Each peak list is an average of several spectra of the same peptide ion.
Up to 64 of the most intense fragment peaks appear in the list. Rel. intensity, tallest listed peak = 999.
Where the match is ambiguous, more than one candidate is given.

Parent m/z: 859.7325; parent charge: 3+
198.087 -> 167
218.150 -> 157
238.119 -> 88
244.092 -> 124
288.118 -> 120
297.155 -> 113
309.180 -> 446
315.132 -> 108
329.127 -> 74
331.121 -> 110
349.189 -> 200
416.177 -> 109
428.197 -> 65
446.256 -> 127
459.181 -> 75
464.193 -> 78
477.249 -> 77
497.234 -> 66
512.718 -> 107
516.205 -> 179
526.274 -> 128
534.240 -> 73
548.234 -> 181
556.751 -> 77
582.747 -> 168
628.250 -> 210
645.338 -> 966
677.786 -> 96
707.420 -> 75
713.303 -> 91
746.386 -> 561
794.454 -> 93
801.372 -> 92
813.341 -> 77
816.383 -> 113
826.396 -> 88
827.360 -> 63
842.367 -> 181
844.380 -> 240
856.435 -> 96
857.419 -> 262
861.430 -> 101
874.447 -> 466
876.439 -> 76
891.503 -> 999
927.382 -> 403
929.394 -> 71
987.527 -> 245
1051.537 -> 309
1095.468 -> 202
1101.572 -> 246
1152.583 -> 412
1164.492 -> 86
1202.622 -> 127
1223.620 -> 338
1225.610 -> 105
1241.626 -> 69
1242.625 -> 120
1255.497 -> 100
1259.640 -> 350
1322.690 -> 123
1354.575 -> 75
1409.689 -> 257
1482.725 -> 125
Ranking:
  LC[+57.0215]EHC[+57.0215]LNPAC[+57.0215]VATC[+57.0215]PSGAIYKR | 99%
Calculated monoisotopic mass: 2576.1756 Da | Share of listed intensity explained: 38% | Backbone bonds with an ion: 11 of 21
Fragment annotation:
- 707.420: y6
- 794.454: y7 +S
- 891.503: y8 +P
- 446.256: y8^2+
- 1051.537: y9 +C[+57.0215]
- 526.274: y9^2+
- 1152.583: y10 +T
- 1223.620: y11 +A
- 1322.690: y12 +V
- 1482.725: y13 +C[+57.0215]
- 813.341: b6
- 927.382: b7 +N
- 464.193: b7^2+
- 512.718: b8^2+ +P
- 1095.468: b9 +A
- 548.234: b9^2+
- 1255.497: b10 +C[+57.0215]
- 628.250: b10^2+
- 1354.575: b11 +V
- 677.786: b11^2+
- 713.303: b12^2+ +A
- 329.127: PAC[+57.0215] internal
- 428.197: PAC[+57.0215]V internal

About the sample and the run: Source species: Escherichia coli. Fragmentation technique: HCD.